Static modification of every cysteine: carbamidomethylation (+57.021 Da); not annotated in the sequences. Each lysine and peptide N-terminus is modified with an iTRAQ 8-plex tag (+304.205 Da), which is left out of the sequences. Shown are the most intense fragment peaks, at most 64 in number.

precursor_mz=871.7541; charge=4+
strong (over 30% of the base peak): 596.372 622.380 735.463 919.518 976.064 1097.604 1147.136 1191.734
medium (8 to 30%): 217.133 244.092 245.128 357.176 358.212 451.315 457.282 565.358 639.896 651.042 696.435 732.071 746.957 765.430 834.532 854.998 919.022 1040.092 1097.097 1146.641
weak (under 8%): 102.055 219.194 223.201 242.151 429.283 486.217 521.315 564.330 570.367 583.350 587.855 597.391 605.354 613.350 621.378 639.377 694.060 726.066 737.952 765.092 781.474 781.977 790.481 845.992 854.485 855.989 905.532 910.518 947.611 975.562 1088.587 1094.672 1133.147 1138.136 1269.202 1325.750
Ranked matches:
1. KELDALLTSEELQDVPFLVLGNK | 99%
Monoisotopic mass: 3483.0004 Da
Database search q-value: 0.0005
Protein's organism: Phaeodactylum tricornutum
Measured neutral mass: 3482.987 Da
Fragment ions: Imm-E (102.06) | internal PF-CO (217.13) | internal LQ (242.15) | internal QD (244.09) | internal PF (245.13) | internal LQD (357.18) | internal PFL (358.21) | y1 (451.32) | internal VPFL (457.28) | internal ELQD (486.22) | y2 (565.36) | internal PFLVL (570.37) | b5^2 (583.35) | y8-NH3^2 (587.86) | y8^2 (596.37) | y3-NH3 (605.35) | y3 (622.38) | b6^2 (639.90) | b7^2 (696.44) | y4 (735.46) | b8-H2O^2 (737.95) | b8^2 (746.96) | b9-H2O^2 (781.47) | b9-H2O^2 M+1 (781.98) | b9^2 (790.48) | y5 (834.53) | b10-H2O^2 (845.99) | b10^2 (855.00) | b11-H2O^2 (910.52) | b11^2 (919.52) | y6 (947.61) | b12^2 (976.06) | b13^2 (1040.09) | b14-H2O^2 (1088.59) | b4 (1094.67) | b14^2 (1097.60) | b15-H2O^2 (1138.14) | b15^2 (1147.14) | y8 (1191.73) | b17^2 (1269.20) | b18^2 (1325.75)

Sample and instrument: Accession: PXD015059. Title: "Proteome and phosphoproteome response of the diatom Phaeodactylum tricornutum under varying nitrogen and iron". The sample derives from Phaeodactylum tricornutum. Experimental condition: material: cells. Digestion of the proteins employed trypsin. Acquired on LTQ Orbitrap Velos.